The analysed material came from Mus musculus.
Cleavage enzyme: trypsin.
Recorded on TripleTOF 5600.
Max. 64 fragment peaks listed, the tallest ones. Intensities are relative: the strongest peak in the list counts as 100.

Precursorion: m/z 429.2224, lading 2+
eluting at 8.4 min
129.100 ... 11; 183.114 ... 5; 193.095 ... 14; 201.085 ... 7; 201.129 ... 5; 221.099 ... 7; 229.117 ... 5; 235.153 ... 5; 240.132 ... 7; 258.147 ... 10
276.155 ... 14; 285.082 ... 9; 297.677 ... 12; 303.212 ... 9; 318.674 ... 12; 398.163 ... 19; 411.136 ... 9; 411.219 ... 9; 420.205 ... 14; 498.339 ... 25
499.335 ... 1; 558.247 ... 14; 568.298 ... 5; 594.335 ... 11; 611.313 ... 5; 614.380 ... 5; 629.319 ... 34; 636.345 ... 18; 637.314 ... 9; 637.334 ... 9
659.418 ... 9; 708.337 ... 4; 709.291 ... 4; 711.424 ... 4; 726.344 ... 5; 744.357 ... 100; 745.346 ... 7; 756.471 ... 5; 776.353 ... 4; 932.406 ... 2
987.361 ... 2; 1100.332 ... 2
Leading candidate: LDPELDR
Probability: 0.75
Observed mass: 856.430 Da
Explained peaks:
m/z 229.117: b2
m/z 568.298: b5
m/z 611.313: y5-H2O
m/z 629.319: y5
m/z 726.344: y6-H2O
m/z 744.357: y6